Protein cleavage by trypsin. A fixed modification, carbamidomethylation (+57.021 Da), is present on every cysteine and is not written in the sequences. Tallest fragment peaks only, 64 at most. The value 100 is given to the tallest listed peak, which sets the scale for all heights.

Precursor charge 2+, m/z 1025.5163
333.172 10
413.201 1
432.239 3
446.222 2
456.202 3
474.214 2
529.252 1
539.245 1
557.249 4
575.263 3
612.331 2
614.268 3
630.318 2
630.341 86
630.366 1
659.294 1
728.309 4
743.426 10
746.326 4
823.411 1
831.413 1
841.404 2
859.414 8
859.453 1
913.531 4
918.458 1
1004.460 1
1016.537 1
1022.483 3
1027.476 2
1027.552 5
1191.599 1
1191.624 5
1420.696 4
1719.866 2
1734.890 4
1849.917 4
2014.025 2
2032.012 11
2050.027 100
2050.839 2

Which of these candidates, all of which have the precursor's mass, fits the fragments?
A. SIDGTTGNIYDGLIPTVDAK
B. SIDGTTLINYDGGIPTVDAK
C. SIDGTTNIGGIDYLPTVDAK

A
Per candidate, the matched b and y ions number 14 for A, 9 for B and 11 for C.

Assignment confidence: high
Peak labels: 333.172 y3; 413.201 PTVD internal; 432.239 y4; 446.222 a5; 456.202 b5-H2O; 474.214 b5; 557.249 b6-H2O; 575.263 b6; 612.331 y6-H2O; 614.268 b7-H2O; 630.341 y6; 728.309 b8-H2O; 743.426 y7; 746.326 b8; 831.413 a9; 841.404 b9-H2O; 859.414 b9; 913.531 y9; 1004.460 b10-H2O; 1022.483 b10; 1191.624 y11; 1420.696 b14; 1734.890 y17; 1849.917 y18; 2050.027 p